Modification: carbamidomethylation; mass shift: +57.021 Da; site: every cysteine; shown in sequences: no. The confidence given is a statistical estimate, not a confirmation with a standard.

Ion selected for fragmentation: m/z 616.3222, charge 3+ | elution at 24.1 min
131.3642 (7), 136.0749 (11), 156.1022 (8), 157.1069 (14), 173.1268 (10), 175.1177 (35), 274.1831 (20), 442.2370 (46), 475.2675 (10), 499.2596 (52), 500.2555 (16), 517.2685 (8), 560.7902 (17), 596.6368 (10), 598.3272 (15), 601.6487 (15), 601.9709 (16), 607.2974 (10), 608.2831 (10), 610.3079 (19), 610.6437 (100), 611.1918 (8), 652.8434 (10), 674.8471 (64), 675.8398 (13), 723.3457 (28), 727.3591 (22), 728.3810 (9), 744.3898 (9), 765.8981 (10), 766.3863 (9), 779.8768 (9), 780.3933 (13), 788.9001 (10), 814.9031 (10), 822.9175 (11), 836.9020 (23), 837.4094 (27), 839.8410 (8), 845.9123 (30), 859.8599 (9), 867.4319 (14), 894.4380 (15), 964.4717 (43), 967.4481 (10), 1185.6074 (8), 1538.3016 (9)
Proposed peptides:
1. RNLDVERPSYTNLNR: high
PTMs: none
Formula: C77H127N27O26
Monoisotopic mass: 1845.9446 Da
Precursor mass error: +0.1 ppm
Matched intensity: 67%
Cleavages seen: 10 of 14
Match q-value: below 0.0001
Source protein: Tubulin alpha-2 chain (tba-2, P34690)
Species: Caenorhabditis elegans
Measured neutral mass: 1845.945 Da
Order taken from the database: L3-D4, Y10-N12, L13-N14
Fragment ions: p-NH3^3+ at 610.6437 | y11^2+ at 674.8471 | b4 at 499.2596 | b7^2+ at 442.2370 | y8 at 964.4717 | y1 at 175.1177 | y14^2+ at 845.9123 | b12^2+ at 723.3457 | y14-NH3^2+ at 837.4094 | b14^2+ at 836.9020 | b6 at 727.3591 | p-H2O^3+ at 610.3079 | y9^2+ at 560.7902 | b5 at 598.3272 | y1-H2O at 157.1069 | y7 at 867.4319 | y6 at 780.3933 | immonium Y at 136.0749 | b10-NH3^2+ at 607.2974 | y13^2+ at 788.9001

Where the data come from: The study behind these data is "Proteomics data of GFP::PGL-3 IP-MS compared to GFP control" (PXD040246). The sample was prepared from Caenorhabditis elegans. Conditions of this sample: material: embryos; treatment: heat stress (26 °C); extract: GFP-Trap immunoprecipitation. Protease for the digest: trypsin. MS instrument: Orbitrap Exploris 480 | fragmentation: HCD.